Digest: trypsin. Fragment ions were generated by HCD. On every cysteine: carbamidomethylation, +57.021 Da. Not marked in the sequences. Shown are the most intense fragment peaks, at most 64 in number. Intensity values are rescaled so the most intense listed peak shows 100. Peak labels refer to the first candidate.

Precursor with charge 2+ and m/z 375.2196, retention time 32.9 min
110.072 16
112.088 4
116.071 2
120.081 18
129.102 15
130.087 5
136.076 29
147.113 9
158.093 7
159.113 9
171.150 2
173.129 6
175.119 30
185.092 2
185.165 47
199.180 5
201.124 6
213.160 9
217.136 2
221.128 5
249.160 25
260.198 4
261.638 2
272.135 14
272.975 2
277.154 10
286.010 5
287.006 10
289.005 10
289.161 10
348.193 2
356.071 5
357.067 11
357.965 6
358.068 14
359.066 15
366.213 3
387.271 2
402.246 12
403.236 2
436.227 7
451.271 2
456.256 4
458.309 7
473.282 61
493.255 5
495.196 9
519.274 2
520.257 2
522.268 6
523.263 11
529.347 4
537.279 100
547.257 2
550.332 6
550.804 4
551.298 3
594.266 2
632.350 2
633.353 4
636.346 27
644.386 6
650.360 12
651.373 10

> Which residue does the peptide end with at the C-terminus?
That is arginine (R).

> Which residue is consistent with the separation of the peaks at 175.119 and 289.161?
The residue mass of asparagine (N) is 114.043, which matches the gap of 114.042.

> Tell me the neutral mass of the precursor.
The expression (m/z − 1.00728) × 2 evaluates to 748.425 Da.

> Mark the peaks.
537.279 y4; 185.165 a2; 175.119 y1; 120.081 F immonium; 272.135 y2-NH3; 650.360 y5; 289.161 y2; 213.160 b2; 158.093 y1-NH3; 436.227 y3; 112.088 R-NH3 immonium; 366.213 precursor-H2O²⁺; 632.350 y5-H2O; 520.257 y4-NH3

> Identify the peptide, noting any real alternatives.
VITFNR
Estimated probability: 0.99

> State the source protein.
Hypoxia up-regulated protein 1 (HYOU1, Q9Y4L1), residues 481 to 486.